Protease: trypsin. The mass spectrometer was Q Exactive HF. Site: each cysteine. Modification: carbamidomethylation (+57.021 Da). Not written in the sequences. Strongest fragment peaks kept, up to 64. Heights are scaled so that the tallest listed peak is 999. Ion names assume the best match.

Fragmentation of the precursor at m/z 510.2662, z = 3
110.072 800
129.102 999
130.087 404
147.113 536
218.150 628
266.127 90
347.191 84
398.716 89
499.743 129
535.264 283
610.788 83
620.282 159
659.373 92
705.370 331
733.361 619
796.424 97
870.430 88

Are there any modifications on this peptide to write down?
The answer is no.

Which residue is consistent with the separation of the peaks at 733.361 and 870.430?
A difference of 137.069 is observed; it matches histidine (H), residue mass 137.059.

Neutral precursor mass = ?
Neutral mass: 1527.777 Da; formula: (m/z − 1.00728) × 3.

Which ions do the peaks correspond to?
y1 = 147.11, y2 = 218.15, y3 = 347.19, y6 = 659.37, y7 = 796.42, y7^2+ = 398.72, b5 = 620.28, b6 = 733.36, b7 = 870.43, b8^2+ = 499.74, b9^2+ = 535.26, y1-H2O = 129.10, y1-NH3 = 130.09, a6 = 705.37, internal HQ = 266.13, imm. H = 110.07

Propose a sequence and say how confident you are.
RYNEGIHQAIEAK (99%)

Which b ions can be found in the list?
b5, b6, b7, b8 and b9.

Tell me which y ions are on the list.
y1, y2, y3, y6 and y7.

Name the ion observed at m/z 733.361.
m/z: 733.361 | Ion: b6 | Description: the first 6 residues (RYNEGI), charge 1+